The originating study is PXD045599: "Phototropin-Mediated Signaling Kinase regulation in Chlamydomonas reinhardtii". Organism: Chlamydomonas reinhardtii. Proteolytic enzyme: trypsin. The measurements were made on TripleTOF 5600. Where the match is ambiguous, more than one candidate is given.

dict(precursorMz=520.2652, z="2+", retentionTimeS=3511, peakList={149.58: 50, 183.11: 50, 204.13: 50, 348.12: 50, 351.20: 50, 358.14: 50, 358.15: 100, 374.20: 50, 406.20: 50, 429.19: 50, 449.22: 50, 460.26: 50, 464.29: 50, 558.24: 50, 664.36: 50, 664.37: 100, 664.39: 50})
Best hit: EVM(+15.99)AELFGK
Confidence: very strong, 99%
Close rivals: -
Calculated mass: 1038.5056 Da | Mass error: +9.9 ppm | Share of listed intensity explained: 42% | Backbone bonds with an ion: 5 of 8 | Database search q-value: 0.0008 | Protein match: Pyruvate dehydrogenase E1 component subunit alpha (CHLRE_02g099850v5, A0A2K3E272) | Organism: Chlamydomonas reinhardtii | Stretches of unproven order: E1-V2, A4-E5, G8-K9
Fragment ions: y2 (204.13) | int. M(+15.99)AE (348.12) | y3 (351.20) | b3-H2O (358.14) | y7^2+ (406.20) | b4-H2O (429.19) | y4 (464.29) | y6 (664.36)